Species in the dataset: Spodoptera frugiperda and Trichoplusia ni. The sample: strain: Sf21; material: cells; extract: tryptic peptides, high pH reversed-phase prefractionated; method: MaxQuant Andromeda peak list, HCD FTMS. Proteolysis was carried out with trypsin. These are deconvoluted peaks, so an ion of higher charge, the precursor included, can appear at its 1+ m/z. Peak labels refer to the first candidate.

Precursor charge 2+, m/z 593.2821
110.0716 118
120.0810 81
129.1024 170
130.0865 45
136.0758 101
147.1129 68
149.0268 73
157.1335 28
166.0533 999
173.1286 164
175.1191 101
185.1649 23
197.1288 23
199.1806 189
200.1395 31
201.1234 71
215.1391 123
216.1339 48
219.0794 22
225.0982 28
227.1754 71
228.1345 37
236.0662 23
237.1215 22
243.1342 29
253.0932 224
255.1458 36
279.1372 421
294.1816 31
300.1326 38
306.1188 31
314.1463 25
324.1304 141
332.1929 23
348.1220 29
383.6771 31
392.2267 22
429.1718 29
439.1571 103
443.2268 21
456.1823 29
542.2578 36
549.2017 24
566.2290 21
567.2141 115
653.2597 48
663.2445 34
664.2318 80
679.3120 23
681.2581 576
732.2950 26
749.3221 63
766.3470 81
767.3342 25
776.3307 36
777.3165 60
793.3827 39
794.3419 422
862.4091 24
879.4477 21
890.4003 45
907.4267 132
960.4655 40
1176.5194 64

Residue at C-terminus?
Methionine, written M.

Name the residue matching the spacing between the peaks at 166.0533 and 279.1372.
Here the gap is 113.0839, a match for leucine or isoleucine (L/I) with its residue mass of 113.0841.

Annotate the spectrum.
166.0533 [y(1) +M[+15.9949]], 279.1372 [y(2) +I], 253.0932 [b(2) +DH], 324.1304 [b(3) +A], 439.1571 [b(4) +D], 567.2141 [b(5) +Q], 681.2581 [b(6) +N], 794.3419 [b(7) +I], 907.4267 [b(8) +L], 215.1391 [y(2)-CH4SO], 306.1188 [b(3)-H2O], 549.2017 [b(5)-H2O], 663.2445 [b(6)-H2O], 664.2318 [b(6)-NH3], 776.3307 [b(7)-H2O], 777.3165 [b(7)-NH3], 890.4003 [b(8)-NH3], 225.0982 [a(2)], 653.2597 [a(6)], 766.3470 [a(7)], 199.1806 [internal IL-CO], 200.1395 [internal NI-CO], 227.1754 [internal IL], 228.1345 [internal NI], 429.1718 [internal ADQN], 110.0716 [H immonium]

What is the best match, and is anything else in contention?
{"DHADQNILIM[+15.9949]": "99%"}

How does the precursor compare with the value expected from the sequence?
By calculation the m/z is 593.2821, which means an error of +0.1 ppm.

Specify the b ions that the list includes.
b2, b3, b4, b5, b6, b7 and b8.

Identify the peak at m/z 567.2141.
What appears at m/z 567.2141 is b(5), namely the first 5 residues (DHADQ), charge 1+.